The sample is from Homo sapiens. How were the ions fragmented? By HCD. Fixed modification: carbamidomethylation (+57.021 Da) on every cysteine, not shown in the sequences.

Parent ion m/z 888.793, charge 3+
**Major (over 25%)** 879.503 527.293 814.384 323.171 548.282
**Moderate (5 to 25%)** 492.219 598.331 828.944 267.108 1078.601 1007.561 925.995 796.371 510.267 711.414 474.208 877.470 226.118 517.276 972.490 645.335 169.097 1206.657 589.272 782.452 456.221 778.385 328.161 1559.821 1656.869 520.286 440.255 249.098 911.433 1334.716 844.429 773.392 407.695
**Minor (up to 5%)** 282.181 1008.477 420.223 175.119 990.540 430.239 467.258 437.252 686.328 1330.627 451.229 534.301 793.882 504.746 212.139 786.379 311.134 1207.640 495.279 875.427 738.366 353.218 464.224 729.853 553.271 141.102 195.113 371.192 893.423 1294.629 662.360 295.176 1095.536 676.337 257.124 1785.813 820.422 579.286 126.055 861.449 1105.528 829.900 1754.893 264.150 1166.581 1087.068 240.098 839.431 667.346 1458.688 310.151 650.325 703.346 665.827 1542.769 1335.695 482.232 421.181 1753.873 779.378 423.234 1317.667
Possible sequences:
1. EHPGAPPQPPPPQQQAQPALAPPSAR, 99%
Theoretical neutral mass: 2663.3568 Da
Explained intensity: 82%
Protein's organism: Homo sapiens
Precursor neutral mass: 2663.357 Da
Assigned peaks:
mz,ion
175.119,y1
430.239,y4
527.293,y5
264.150,y5++
598.331,y6
711.414,y7
782.452,y8
879.503,y9
440.255,y9++
1007.561,y10
1078.601,y11
1206.657,y12
1334.716,y13
1559.821,y15
1656.869,y16
828.944,y16++
877.470,y17++
925.995,y18++
1087.068,y21++
267.108,b2
421.181,b4
492.219,b5
589.272,b6
686.328,b7
814.384,b8
407.695,b8++
911.433,b9
456.221,b9++
1008.477,b10
504.746,b10++
1105.528,b11
553.271,b11++
665.827,b13++
729.853,b14++
793.882,b15++
1166.581,b23++
510.267,y5-NH3
990.540,y10-NH3
495.279,y10-H2O++
820.422,y16-NH3++
249.098,b2-H2O
474.208,b5-H2O
796.371,b8-H2O
464.224,a5
141.102,internal AP-CO
169.097,internal AP
195.113,internal PP
226.118,internal PQ
257.124,internal QQ
282.181,internal PAL
323.171,internal PPQ
328.161,internal QQA
353.218,internal PALA
420.223,internal PPQP
451.229,internal PPQQ
482.232,internal PQQQ
517.276,internal PPQPP
548.282,internal PPPQQ
579.286,internal PPQQQ
645.335,internal PPPPQQ
650.325,internal PPQQQA
676.337,internal PPPQQQ